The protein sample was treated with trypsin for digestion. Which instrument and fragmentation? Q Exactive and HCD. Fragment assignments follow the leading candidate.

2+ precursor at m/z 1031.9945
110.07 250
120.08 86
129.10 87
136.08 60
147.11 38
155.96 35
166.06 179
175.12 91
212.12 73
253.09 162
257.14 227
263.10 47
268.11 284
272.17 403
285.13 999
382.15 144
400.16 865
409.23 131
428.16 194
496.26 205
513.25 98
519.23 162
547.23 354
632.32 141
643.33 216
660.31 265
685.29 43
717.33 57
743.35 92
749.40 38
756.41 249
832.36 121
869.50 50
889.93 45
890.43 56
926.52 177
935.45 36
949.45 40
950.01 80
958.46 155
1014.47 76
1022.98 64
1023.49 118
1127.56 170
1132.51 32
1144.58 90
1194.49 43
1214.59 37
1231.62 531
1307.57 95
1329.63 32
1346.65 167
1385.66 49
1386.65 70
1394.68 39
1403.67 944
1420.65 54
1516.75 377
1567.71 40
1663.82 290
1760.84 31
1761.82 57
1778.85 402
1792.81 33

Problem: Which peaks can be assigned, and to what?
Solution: 175.12: y1 | 272.17: y2 | 409.23: y3 | 496.26: y4 | 643.33: y5 | 756.41: y6 | 869.50: y7 | 926.52: y8 | 1144.58: y9 | 1231.62: y10 | 1346.65: y11 | 1403.67: y12 | 1516.75: y13 | 1663.82: y14 | 1778.85: y15 | 889.93: y15 2+ | 958.46: y16 2+ | 285.13: b2 | 400.16: b3 | 547.23: b4 | 660.31: b5 | 717.33: b6 | 832.36: b7 | 1194.49: b10 | 1307.57: b11 | 1420.65: b12 | 1567.71: b13 | 1127.56: y9-NH3 | 1214.59: y10-NH3 | 1329.63: y11-NH3 | 1385.66: y12-H2O | 1386.65: y12-NH3 | 1760.84: y15-H2O | 1761.82: y15-NH3 | 949.45: y16-H2O 2+ | 382.15: b3-H2O | 257.14: a2 | 519.23: a4 | 632.32: a5 | 1022.98: precursor-H2O 2+ | 1023.49: precursor-NH3 2+ | 253.09: internal-HD | 263.10: internal-DF | 513.25: internal-HDFL | 110.07: imm(H) | 120.08: imm(F) | 890.43: y15 2+ 13C

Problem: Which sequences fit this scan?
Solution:
1. FHDFLGDSW[Dioxidation]GILFSHPR: fairly confident